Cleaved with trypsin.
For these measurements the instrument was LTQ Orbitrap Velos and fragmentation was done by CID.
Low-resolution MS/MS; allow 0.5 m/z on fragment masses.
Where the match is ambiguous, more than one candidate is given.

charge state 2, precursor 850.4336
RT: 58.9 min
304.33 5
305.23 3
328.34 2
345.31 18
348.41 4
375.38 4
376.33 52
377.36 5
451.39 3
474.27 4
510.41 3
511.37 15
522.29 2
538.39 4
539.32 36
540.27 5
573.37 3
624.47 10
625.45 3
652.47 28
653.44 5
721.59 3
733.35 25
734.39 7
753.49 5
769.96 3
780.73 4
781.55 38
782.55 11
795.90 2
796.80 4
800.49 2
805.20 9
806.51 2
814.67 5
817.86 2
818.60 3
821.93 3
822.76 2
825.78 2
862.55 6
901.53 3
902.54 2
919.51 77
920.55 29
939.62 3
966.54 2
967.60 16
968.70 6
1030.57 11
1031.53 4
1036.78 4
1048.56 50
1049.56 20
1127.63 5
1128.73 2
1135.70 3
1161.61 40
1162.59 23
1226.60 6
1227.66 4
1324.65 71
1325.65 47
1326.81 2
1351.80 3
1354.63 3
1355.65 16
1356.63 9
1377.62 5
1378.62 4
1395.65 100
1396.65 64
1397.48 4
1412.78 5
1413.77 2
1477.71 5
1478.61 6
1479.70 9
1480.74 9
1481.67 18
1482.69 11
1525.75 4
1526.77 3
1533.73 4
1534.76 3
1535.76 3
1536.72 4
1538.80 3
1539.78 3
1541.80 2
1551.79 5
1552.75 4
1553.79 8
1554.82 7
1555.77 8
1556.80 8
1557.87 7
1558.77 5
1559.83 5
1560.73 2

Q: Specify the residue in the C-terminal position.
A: R (arginine).

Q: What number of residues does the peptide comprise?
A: It has 12 residues.

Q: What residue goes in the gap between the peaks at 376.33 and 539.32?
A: The peaks are 162.99 apart, matching tyrosine (Y) with residue mass 163.06.

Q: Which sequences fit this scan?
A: [+304.2054]-AYLEGEC[+57.0215]VEGLR, probability 99%

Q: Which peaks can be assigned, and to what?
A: y3 345.31, y4 474.27, y5 573.37, y6 733.35, y7 862.55, y8 919.51, y9 1048.56, y10 1161.61, y11 1324.65, b1 376.33, b2 539.32, b3 652.47, b4 781.55, b6 967.60, b7 1127.63, b8 1226.60, b9 1355.65, b10 1412.78, b11 1525.75, y3-NH3 328.34, y8-H2O 901.53, y9-H2O 1030.57, a1 348.41, a2 511.37, a3 624.47, a4 753.49, a6 939.62, b1 M+1 377.36, b2 M+1 540.27, b3 M+1 653.44, y6 M+1 734.39, b4 M+1 782.55, y8 M+1 920.55, b6 M+1 968.70, y9 M+1 1049.56, b7 M+1 1128.73, y10 M+1 1162.59, b8 M+1 1227.66, y11 M+1 1325.65, b9 M+1 1356.63, b10 M+1 1413.77, b11 M+1 1526.77

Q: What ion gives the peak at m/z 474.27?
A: The identity of the m/z 474.27 peak is y4: the last 4 residues (EGLR), charge 1+.

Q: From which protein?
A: Protein involved in peptide presentation (RT1.Ag, P70527, Rattus norvegicus), residues 158 to 169; the same sequence is also encoded elsewhere (other genes: 1).

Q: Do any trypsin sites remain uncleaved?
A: None present.

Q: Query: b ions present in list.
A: b1, b2, b3, b4, b6, b7, b8, b9, b10 and b11.